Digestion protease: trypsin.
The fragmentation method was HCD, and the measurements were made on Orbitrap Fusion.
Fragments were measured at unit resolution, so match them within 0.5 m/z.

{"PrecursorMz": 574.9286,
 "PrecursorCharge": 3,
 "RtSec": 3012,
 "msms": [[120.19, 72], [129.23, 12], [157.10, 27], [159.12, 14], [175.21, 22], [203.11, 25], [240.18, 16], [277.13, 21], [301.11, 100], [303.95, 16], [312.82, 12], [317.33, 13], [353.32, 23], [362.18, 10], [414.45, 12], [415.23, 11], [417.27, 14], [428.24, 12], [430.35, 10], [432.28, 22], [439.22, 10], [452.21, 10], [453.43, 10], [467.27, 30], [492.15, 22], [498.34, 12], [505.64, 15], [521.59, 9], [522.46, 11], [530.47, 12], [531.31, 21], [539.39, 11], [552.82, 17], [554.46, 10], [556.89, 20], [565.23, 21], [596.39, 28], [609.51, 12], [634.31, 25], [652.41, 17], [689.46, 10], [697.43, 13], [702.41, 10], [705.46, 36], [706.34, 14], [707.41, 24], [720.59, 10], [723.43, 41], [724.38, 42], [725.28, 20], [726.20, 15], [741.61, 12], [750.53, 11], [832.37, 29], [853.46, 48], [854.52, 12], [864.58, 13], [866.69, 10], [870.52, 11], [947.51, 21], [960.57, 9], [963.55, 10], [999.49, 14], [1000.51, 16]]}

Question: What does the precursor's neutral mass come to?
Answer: Take the m/z, subtract 1.00728, multiply what remains by 3, and you get 1721.764 Da.

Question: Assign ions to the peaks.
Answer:
ion	m/z
imm F	120.19
y1	175.21
b8^2	362.18
b5	452.21
y3	467.27
y4	596.39
b7	652.41
y5-NH3	707.41
b8	723.43
y5	724.38
y5 iso1	725.28
y6	853.46
y6 iso1	854.52
b9	870.52
b10	999.49
y7	1000.51

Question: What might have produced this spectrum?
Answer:
  AHGADLSAFEQEYER: 0.99